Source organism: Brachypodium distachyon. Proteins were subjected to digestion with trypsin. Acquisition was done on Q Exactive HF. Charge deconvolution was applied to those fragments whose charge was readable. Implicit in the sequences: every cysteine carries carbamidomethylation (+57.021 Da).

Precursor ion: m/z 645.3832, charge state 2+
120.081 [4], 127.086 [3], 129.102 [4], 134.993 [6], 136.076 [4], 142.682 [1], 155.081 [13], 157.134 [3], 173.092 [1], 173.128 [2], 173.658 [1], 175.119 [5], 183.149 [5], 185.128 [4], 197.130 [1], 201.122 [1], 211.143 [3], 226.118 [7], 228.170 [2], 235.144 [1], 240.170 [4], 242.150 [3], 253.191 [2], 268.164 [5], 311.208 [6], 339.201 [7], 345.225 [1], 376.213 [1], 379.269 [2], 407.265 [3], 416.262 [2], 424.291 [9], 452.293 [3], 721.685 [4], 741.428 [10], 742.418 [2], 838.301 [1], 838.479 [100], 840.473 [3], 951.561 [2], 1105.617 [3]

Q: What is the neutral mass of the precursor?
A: 1288.752 Da; that is (m/z − 1.00728) times 2.

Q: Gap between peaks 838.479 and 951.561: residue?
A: Spacing 113.082 -> leucine or isoleucine (L/I), residue mass 113.084.

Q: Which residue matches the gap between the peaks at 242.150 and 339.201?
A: Gap of 97.051 observed, consistent with residue mass 97.053 for proline (P).

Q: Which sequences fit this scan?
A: LAGPLPPEVAGLR
Match probability: 0.99
Other candidates: nothing close

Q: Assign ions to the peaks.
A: 127.086 [internal GP-CO], 155.081 [internal GP], 157.134 [a2], 175.119 [y1], 183.149 [internal PL-CO], 185.128 [b2], 211.143 [internal PL], 226.118 [internal AGP], 242.150 [b3], 268.164 [internal GPL], 311.208 [a4], 339.201 [b4], 345.225 [y3], 416.262 [y4], 741.428 [y7], 838.479 [y8], 951.561 [y9]

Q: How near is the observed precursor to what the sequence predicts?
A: The theoretical value, m/z 645.3824, yields a relative error of +1.2 ppm.

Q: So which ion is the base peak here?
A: Assignment for m/z 838.479: y8, i.e. the last 8 residues (PPEVAGLR), charge 1+.